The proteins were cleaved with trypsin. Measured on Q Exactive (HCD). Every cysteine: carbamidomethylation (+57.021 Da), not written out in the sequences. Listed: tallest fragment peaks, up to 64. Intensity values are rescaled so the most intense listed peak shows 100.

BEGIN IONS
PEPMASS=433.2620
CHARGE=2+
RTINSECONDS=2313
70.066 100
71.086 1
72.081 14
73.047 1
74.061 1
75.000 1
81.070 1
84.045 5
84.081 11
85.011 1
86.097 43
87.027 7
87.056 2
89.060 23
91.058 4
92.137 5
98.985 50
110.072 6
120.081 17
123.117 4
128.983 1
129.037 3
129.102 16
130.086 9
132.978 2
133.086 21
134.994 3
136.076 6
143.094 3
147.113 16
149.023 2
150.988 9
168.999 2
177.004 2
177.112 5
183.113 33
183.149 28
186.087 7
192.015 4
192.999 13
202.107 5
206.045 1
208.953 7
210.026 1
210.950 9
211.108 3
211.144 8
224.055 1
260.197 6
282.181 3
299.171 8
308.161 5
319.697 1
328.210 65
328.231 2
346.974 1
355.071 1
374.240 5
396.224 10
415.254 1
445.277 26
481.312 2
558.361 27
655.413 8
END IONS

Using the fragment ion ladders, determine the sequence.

The precursor m/z of 433.2620 at charge 2+ translates to a neutral mass of 864.509 Da.

y ions in order from the C-terminus, measured from water plus a proton (19.018):
y1 147.113: +128.095 = K
y2 260.197: +113.084 = L/I
y3 374.240: +114.043 = N
y4 445.277: +71.037 = A
y5 558.361: +113.084 = L/I
y6 655.413: +97.052 = P
From the last y ion to the intact peptide (MH+): 210.10 = an open gap

b ladder from the N-terminus, baseline proton = 1.007:
b ion 211.108: +210.101 = an open gap
b ion 308.161: +97.053 = P

Result: [210.101 Da]PLANLK, incomplete where a mass is shown. Leu and Ile weigh the same, so both are written L.

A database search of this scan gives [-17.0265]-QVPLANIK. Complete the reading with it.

210.101 Da is [-17.0265]-QV, whose residues add up to 210.100.
Its calculated mass is 864.507 Da, and the precursor gives 864.509.

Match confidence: 0.99
Ion assignments: 70.066: immonium P, 328.210: y6^2, 86.097: immonium L/I, 183.113: a2, 183.149: int PL-CO, 558.361: y5, 445.277: y4, 147.113: y1, 129.102: y1-H2O, 72.081: immonium V, 84.081: immonium K-NH3, 396.224: int PLAN, 130.086: y1-NH3, 655.413: y6, 211.144: int PL, 299.171: int LAN, 186.087: int AN, 260.197: y2, 308.161: b3, 84.045: a1, 374.240: y3, 282.181: int PLA, 211.108: b2, 87.056: immonium N, 319.697: y6-NH3^2